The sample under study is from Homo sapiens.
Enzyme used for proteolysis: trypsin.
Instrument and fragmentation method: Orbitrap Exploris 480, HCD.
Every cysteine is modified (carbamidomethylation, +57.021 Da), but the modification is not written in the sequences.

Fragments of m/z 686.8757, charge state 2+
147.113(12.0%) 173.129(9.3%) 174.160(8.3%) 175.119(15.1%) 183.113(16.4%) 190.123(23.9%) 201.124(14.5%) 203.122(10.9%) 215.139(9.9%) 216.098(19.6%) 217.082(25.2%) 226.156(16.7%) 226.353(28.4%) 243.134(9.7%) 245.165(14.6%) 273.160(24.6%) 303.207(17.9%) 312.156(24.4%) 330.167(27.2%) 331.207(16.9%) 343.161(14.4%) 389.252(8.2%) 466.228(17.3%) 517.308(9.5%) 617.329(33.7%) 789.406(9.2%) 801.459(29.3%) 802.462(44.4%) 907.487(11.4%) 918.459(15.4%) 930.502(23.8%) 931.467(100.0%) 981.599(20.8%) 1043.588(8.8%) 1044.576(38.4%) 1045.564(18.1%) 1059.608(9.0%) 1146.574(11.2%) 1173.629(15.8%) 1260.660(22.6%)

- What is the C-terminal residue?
  Arginine (R)

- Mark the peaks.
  {"175.119": "y1", "389.252": "y3", "517.308": "y4", "801.459": "y7", "930.502": "y8", "1043.588": "y9", "201.124": "b2", "330.167": "b3", "183.113": "b2-H2O", "312.156": "b3-H2O", "173.129": "a2"}

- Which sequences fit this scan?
  ISELEGNLQTLR
Reliability: almost certain, 99%
Lower-ranked matches: none

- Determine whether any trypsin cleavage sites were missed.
  It has none.